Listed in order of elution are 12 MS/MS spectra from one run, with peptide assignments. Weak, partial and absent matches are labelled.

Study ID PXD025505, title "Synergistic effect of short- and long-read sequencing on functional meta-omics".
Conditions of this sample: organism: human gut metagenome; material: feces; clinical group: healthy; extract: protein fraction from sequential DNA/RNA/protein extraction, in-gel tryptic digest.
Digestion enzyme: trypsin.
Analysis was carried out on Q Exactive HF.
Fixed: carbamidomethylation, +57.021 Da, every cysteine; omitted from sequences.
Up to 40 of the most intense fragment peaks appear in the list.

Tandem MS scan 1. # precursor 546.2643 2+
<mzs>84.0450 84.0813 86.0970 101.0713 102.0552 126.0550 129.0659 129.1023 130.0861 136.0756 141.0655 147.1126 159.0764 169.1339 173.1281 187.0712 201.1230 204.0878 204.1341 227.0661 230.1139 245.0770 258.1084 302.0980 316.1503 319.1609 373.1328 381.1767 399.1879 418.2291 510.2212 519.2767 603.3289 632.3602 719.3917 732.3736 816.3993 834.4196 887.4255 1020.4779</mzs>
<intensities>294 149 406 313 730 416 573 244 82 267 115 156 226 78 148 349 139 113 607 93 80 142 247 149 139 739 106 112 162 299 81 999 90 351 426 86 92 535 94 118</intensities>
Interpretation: AGEDDDTKLK
Conf.: probable
Elemental formula: C44H74N12O20 | Calculated mass: 1090.5142 Da | Explained intensity: 44% | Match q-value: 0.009 | Order taken from the database: D5-L9
Fragment ions:
| m/z | ion |
|---|---|
| 84.05 | Imm-E-H2O |
| 84.08 | Imm-K-NH3 |
| 86.10 | Imm-L/I |
| 101.07 | a2 |
| 102.06 | Imm-E |
| 129.07 | b2 |
| 129.10 | y1-H2O |
| 130.09 | y1-NH3 |
| 147.11 | y1 |
| 230.11 | a3 |
| 258.11 | b3 |
| 302.10 | internal GED |
| 373.13 | b4 |
| 719.39 | y6 |
| 834.42 | y7 |
| 1020.48 | y9 |

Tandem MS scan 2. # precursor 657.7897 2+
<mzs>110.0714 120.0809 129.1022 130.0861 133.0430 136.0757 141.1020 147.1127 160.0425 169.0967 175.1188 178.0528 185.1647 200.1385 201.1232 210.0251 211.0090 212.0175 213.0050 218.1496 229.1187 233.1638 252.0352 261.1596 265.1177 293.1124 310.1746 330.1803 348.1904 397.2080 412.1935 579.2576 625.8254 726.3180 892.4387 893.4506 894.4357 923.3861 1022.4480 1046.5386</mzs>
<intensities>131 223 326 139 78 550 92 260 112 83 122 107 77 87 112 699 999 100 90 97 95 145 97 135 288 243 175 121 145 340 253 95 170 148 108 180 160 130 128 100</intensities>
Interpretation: YEVEM(ox)EHYAK
Conf.: likely
Fragment ions:
| m/z | ion |
|---|---|
| 110.07 | Imm-H |
| 129.10 | y1-H2O |
| 130.09 | y1-NH3 |
| 136.08 | Imm-Y |
| 147.11 | y1 |
| 200.14 | y2-H2O |
| 201.12 | y2-NH3 |
| 218.15 | y2 |
| 265.12 | a2 |
| 293.11 | b2 |
| 923.39 | y7 |
| 1022.45 | y8 |

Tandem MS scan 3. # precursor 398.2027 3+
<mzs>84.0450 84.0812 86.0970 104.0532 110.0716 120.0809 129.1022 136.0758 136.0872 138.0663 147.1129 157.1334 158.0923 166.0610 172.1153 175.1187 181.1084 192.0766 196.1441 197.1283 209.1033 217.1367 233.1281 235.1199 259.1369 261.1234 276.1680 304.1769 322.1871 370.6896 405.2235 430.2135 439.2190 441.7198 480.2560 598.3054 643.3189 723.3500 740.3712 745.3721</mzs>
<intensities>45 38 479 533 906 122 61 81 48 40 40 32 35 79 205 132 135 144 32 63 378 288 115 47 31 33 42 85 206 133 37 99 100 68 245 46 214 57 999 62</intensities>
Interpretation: no confident match

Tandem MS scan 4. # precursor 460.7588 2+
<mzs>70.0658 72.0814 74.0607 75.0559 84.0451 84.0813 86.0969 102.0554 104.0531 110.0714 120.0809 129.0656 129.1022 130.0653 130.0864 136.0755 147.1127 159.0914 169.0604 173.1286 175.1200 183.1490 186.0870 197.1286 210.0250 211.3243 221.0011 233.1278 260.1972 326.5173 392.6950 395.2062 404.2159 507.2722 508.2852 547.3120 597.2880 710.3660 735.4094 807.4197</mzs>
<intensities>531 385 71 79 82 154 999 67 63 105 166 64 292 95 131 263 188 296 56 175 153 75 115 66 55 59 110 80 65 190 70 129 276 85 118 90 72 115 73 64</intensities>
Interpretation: LPYTEGIK
Conf.: probable
Elemental formula: C43H69N9O13 | Calculated mass: 919.5015 Da | Explained intensity: 57% | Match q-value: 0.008 | Order taken from the database: T4-G6
Fragment ions:
| m/z | ion |
|---|---|
| 70.07 | Imm-P |
| 74.06 | Imm-T |
| 84.05 | Imm-E-H2O |
| 84.08 | Imm-K-NH3 |
| 86.10 | Imm-L/I |
| 102.06 | Imm-E |
| 129.10 | y1-H2O |
| 130.09 | y1-NH3 |
| 136.08 | Imm-Y |
| 147.11 | y1 |
| 183.15 | a2 |
| 260.20 | y2 |
| 395.21 | y7-H2O 2+ |
| 404.22 | y7 2+ |
| 547.31 | y5 |
| 710.37 | y6 |
| 807.42 | y7 |

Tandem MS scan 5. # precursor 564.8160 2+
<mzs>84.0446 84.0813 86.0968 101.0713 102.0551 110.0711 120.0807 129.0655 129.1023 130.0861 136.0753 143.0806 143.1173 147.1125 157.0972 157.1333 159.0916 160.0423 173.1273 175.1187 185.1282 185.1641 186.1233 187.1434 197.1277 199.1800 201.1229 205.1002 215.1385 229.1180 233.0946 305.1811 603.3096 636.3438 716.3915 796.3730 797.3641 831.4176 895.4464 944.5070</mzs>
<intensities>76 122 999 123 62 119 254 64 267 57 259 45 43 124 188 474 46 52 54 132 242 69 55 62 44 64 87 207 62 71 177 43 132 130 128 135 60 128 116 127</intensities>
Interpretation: AIIDNDVLGAK
Conf.: probable
Elemental formula: C49H85N13O17 | Calculated mass: 1127.6186 Da | Explained intensity: 53% | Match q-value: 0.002 | Order taken from the database: A1-I2, N5-A10
Fragment ions:
| m/z | ion |
|---|---|
| 84.08 | Imm-K-NH3 |
| 86.10 | Imm-L/I |
| 101.07 | internal GA-CO |
| 129.07 | internal GA |
| 129.10 | y1-H2O |
| 130.09 | y1-NH3 |
| 147.11 | y1 |
| 157.13 | a2 |
| 185.13 | b2 |
| 201.12 | y2-NH3 |
| 229.12 | internal ID |
| 716.39 | y7 |
| 831.42 | y8 |
| 944.51 | y9 |

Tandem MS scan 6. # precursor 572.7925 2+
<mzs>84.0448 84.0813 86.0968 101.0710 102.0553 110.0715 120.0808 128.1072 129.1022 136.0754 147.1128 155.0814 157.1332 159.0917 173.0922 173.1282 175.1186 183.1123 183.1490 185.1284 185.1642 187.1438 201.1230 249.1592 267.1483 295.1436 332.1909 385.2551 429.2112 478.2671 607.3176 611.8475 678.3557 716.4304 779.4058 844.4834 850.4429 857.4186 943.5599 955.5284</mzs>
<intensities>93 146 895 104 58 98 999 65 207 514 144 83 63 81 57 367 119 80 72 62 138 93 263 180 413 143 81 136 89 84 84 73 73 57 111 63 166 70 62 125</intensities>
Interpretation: FFATAFQNAK
Conf.: probable
Elemental formula: C55H77N13O14 | Calculated mass: 1143.5713 Da | Explained intensity: 44% | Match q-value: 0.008 | Order taken from the database: F6-Q7, N8-A9
Fragment ions:
| m/z | ion |
|---|---|
| 84.04 | Imm-Q-NH3 |
| 84.08 | Imm-K-NH3 |
| 101.07 | Imm-Q |
| 120.08 | Imm-F |
| 129.10 | y1-H2O |
| 147.11 | y1 |
| 201.12 | y2-NH3 |
| 267.15 | a2 |
| 295.14 | b2 |
| 332.19 | y3 |
| 607.32 | y5 |
| 678.36 | y6 |
| 779.41 | y7 |
| 850.44 | y8 |

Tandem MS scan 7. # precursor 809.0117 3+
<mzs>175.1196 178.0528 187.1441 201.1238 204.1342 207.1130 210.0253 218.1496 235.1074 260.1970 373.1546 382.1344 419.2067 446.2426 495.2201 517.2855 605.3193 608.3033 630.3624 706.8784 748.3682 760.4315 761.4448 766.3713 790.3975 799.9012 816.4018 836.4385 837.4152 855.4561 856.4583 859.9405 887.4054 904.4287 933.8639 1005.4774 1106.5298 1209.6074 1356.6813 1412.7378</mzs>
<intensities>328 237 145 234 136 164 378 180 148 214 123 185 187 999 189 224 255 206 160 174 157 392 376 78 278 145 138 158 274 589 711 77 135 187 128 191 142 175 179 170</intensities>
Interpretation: none found

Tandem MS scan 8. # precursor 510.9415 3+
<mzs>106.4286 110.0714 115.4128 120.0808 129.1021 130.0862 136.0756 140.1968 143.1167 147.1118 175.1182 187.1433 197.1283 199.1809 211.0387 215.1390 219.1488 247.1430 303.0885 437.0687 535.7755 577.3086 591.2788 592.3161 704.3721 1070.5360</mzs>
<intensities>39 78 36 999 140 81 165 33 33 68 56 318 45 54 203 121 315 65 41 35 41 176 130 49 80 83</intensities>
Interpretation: FVTLLENHPWFK
Conf.: probable
Elemental formula: C76H107N17O17 | Calculated mass: 1529.8031 Da | Explained intensity: 74% | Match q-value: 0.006 | Order taken from the database: F1-V2, L5-H8, P9-F11
Fragment ions:
| m/z | ion |
|---|---|
| 110.07 | Imm-H |
| 120.08 | Imm-F |
| 129.10 | y1-H2O |
| 130.09 | y1-NH3 |
| 147.11 | y1 |
| 187.14 | internal TL-CO |
| 197.13 | internal TL-H2O |
| 215.14 | internal TL |
| 219.15 | a2 |
| 247.14 | b2 |
| 535.78 | y8 2+ |
| 577.31 | y4 |
| 592.32 | y9 2+ |
| 1070.54 | y8 |

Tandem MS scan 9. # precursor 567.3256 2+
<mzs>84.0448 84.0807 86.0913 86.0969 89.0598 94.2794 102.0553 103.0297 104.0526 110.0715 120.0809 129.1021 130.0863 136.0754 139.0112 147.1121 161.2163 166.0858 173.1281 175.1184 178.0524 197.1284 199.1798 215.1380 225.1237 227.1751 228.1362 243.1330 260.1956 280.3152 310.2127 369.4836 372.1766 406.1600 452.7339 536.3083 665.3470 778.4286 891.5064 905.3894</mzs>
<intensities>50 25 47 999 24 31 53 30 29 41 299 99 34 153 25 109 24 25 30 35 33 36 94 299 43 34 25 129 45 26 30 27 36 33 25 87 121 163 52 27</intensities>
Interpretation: ELIIEEFIK
Conf.: probable
Elemental formula: C54H88N10O16 | Calculated mass: 1132.6380 Da | Explained intensity: 79% | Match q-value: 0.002 | Order taken from the database: E1-L2, E6-F7
Fragment ions:
| m/z | ion |
|---|---|
| 84.04 | Imm-E-H2O |
| 84.08 | Imm-K-NH3 |
| 86.10 | Imm-L/I |
| 102.06 | a1 |
| 120.08 | Imm-F |
| 129.10 | y1-H2O |
| 130.09 | y1-NH3 |
| 147.11 | y1 |
| 199.18 | internal LI-CO |
| 215.14 | a2 |
| 225.12 | b2-H2O |
| 227.18 | internal LI |
| 243.13 | b2 |
| 260.20 | y2 |
| 372.18 | internal IEE |
| 406.16 | internal EEF |
| 536.31 | y4 |
| 665.35 | y5 |
| 778.43 | y6 |
| 891.51 | y7 |

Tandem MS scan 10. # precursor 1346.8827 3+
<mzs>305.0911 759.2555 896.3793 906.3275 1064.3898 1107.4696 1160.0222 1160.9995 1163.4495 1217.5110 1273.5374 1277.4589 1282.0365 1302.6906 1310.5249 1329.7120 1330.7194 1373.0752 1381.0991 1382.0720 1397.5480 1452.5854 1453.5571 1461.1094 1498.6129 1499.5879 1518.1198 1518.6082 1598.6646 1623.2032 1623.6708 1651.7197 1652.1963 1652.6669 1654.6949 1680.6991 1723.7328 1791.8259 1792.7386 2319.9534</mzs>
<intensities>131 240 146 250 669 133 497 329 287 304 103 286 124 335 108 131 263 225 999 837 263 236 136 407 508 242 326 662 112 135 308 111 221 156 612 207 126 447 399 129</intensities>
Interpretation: unidentified

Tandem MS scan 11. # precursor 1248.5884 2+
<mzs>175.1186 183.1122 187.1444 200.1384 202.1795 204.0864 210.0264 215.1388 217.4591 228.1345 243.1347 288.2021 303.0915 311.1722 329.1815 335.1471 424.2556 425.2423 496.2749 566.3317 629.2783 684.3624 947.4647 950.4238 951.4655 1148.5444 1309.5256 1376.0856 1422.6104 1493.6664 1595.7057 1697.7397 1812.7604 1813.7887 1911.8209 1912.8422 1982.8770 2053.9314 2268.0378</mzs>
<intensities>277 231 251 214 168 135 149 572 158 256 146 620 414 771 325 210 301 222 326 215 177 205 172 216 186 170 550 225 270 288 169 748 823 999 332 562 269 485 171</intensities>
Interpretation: none found

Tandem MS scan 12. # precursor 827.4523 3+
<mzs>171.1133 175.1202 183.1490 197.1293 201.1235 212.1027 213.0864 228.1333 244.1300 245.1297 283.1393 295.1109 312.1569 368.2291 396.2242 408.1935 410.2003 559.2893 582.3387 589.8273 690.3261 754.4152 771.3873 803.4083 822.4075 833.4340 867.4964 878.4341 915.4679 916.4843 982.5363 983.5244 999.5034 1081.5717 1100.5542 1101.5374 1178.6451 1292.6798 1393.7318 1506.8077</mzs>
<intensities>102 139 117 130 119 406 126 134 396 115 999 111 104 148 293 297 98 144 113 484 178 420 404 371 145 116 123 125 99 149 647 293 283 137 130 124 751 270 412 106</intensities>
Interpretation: no peptide assigned